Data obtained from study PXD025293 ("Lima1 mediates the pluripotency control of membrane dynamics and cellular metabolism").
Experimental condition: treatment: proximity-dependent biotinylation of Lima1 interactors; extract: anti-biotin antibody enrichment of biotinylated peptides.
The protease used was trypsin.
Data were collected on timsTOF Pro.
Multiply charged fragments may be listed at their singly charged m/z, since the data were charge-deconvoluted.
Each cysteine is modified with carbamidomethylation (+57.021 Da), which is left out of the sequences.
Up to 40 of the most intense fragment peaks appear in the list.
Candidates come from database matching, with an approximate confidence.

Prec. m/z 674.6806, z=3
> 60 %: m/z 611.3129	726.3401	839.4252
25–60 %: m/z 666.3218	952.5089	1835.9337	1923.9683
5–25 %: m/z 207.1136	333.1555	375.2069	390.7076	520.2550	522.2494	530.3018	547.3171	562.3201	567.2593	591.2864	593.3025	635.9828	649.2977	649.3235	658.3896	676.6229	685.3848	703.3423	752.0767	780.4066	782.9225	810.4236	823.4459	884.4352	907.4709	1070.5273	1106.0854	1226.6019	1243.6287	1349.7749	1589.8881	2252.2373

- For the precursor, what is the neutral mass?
  2021.020 Da = 3 × (m/z − 1.00728).

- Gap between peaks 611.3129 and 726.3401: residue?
  The gap equals 115.0272 and corresponds to aspartate (D), which has a residue mass of 115.0269.

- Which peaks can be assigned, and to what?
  {"611.3129": "y5", "726.3401": "y6 +D", "839.4252": "y7 +L", "952.5089": "y8 +L", "1243.6287": "y10 +QY", "1835.9337": "y15", "666.3218": "b6", "907.4709": "b8 +IQ", "1070.5273": "b9 +Y", "593.3025": "y5-H2O", "1226.6019": "y10-NH3", "649.2977": "b6-NH3", "333.1555": "internal-FAN"}

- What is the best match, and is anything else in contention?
  VSFANFIQYLLDPHTEK - 99%

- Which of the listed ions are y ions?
  y5, y6, y7, y8, y10 and y15.